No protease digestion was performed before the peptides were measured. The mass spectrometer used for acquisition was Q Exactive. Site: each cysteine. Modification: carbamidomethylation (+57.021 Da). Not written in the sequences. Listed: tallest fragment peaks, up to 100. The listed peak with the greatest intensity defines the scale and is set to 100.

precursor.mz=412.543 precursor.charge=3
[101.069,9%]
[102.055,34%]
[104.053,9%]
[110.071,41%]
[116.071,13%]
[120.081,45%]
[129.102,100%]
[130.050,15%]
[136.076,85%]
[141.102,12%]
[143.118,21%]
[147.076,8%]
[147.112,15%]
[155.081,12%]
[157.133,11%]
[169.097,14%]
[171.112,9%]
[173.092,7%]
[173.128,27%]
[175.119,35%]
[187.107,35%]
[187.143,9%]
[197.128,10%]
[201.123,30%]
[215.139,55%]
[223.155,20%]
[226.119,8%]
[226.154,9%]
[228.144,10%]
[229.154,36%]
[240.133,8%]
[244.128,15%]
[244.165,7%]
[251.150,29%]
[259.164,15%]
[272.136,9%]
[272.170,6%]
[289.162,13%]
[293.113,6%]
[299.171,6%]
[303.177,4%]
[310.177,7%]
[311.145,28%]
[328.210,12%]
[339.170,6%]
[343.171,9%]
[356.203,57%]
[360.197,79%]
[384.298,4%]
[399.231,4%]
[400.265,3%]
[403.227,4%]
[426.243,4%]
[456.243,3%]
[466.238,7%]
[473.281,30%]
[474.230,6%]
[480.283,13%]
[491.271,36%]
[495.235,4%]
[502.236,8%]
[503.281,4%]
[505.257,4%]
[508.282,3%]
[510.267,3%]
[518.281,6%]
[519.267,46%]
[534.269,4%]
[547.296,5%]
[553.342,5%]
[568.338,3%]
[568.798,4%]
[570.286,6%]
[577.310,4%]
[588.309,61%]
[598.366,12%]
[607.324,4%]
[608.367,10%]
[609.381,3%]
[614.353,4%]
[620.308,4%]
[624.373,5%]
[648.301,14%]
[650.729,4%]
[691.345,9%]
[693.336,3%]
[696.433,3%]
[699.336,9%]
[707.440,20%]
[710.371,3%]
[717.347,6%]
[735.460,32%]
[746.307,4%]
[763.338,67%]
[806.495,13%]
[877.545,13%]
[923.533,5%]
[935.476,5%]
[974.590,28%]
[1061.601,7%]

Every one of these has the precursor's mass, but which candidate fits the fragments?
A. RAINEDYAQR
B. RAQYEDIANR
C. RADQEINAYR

Choice B, RAQYEDIANR. Match counts for b and y ions: 4 for A, 12 for B and 3 for C.

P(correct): 0.99
Ion assignments:
  136.076 immonium Y
  360.197 y3
  763.338 b6
  588.309 y5
  356.203 b3
  519.267 b4
  491.271 a4
  175.119 y1
  102.055 immonium E
  473.281 y4
  648.301 b5
  289.162 y2
  328.210 a3
  228.144 b2
  272.136 y2-NH3
  699.336 y6-H2O
  343.171 y3-NH3
  502.236 b4-NH3
  717.347 y6
  299.171 int. IAN
  474.230 b8 2+
  746.307 b6-NH3